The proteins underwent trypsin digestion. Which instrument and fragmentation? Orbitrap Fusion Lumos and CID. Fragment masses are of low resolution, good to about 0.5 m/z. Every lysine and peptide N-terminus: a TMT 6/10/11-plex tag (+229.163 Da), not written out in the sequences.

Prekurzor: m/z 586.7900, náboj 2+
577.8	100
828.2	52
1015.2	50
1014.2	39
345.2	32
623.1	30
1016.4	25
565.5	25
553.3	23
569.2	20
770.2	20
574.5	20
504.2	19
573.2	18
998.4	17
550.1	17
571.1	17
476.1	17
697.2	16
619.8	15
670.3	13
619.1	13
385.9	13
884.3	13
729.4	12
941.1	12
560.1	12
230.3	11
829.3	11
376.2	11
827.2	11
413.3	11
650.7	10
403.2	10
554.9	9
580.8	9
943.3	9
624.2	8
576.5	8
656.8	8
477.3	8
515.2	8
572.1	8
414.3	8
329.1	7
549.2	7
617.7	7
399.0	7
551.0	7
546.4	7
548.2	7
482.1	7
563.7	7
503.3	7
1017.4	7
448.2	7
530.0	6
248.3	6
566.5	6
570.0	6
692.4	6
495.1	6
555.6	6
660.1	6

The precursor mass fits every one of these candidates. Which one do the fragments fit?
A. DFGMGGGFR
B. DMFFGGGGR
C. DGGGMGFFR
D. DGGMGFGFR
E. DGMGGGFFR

B. b and y ions matched: 6 for A, 13 for B, 6 for C, 5 for D and 5 for E.

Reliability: 99%
Fragment assignments: 577.8 (precursor-H2O++), 828.2 (y8+), 345.2 (b1+), 623.1 (b3+), 770.2 (b4+), 998.4 (b8+), 550.1 (y6+), 476.1 (b2+), 697.2 (y7+), 884.3 (b6+), 829.3 (y8+ isotope), 827.2 (b5+), 403.2 (y5+), 624.2 (b3+ isotope), 329.1 (y4-NH3+), 551.0 (y6+ isotope), 448.2 (a2+)